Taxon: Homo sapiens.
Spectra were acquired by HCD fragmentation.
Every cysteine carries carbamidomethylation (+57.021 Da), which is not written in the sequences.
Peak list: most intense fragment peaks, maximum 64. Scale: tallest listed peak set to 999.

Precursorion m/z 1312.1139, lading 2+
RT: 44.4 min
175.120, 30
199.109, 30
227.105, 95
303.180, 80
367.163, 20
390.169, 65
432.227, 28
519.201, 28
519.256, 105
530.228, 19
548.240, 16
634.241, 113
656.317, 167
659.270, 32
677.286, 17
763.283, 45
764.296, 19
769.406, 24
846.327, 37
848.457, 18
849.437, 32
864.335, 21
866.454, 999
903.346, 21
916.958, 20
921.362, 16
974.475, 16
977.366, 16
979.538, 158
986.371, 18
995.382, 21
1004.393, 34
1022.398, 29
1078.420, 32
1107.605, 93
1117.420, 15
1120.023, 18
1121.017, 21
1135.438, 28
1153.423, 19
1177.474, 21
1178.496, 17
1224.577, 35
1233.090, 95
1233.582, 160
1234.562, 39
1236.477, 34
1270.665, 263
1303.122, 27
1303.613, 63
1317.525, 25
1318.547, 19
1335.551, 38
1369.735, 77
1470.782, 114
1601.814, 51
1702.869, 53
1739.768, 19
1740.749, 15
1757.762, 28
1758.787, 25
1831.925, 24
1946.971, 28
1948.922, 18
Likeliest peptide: SAPEYEDETMTVYQIPIHSEQR
Confidence: 0.99
Modified residues: none; Chemical formula: C113H171N29O41S; Calculated mass: 2622.1908 Da; Precursor mass error: +8.6 ppm; Share of listed intensity explained: 89%; Cleavages seen: 19 of 21; Source protein: Zinc phosphodiesterase ELAC protein 2 (ELAC2, Q9BQ52); Position in protein: 169-190; Organism: Homo sapiens; Stretches of unproven order: S1-A2, P3-E4
Labelled peaks:
175.120, 30 (y1)
199.109, 30 (internal PE-CO)
227.105, 95 (internal PE)
303.180, 80 (y2)
367.163, 20 (b4-H2O)
390.169, 65 (internal PEY)
432.227, 28 (y3)
519.201, 28 (?)
519.256, 105 (y4)
530.228, 19 (b5-H2O)
548.240, 16 (b5)
634.241, 113 (internal PEYED)
656.317, 167 (y5)
659.270, 32 (b6-H2O)
677.286, 17 (b6)
763.283, 45 (internal PEYEDE)
764.296, 19 (?)
769.406, 24 (y6)
846.327, 37 (?)
848.457, 18 (y7-H2O)
849.437, 32 (y7-NH3)
864.335, 21 (?)
866.454, 999 (y7)
903.346, 21 (b8-H2O)
916.958, 20 (?)
921.362, 16 (b8)
974.475, 16 (?)
977.366, 16 (?)
979.538, 158 (y8)
986.371, 18 (?)
995.382, 21 (?)
1004.393, 34 (b9-H2O)
1022.398, 29 (b9)
1078.420, 32 (?)
1107.605, 93 (y9)
1117.420, 15 (?)
1120.023, 18 (y18 2+)
1121.017, 21 (?)
1135.438, 28 (b10-H2O)
1153.423, 19 (b10)
1177.474, 21 (?)
1178.496, 17 (?)
1224.577, 35 (y20-NH3 2+)
1233.090, 95 (y20 2+)
1233.582, 160 (y20 2+ M+1)
1234.562, 39 (?)
1236.477, 34 (b11-H2O)
1270.665, 263 (y10)
1303.122, 27 (prec-H2O 2+)
1303.613, 63 (prec-NH3 2+)
1317.525, 25 (?)
1318.547, 19 (?)
1335.551, 38 (b12-H2O)
1369.735, 77 (y11)
1470.782, 114 (y12)
1601.814, 51 (y13)
1702.869, 53 (y14)
1739.768, 19 (b15-H2O)
1740.749, 15 (b15-NH3)
1757.762, 28 (b15)
1758.787, 25 (?)
1831.925, 24 (y15)
1946.971, 28 (y16)
1948.922, 18 (?)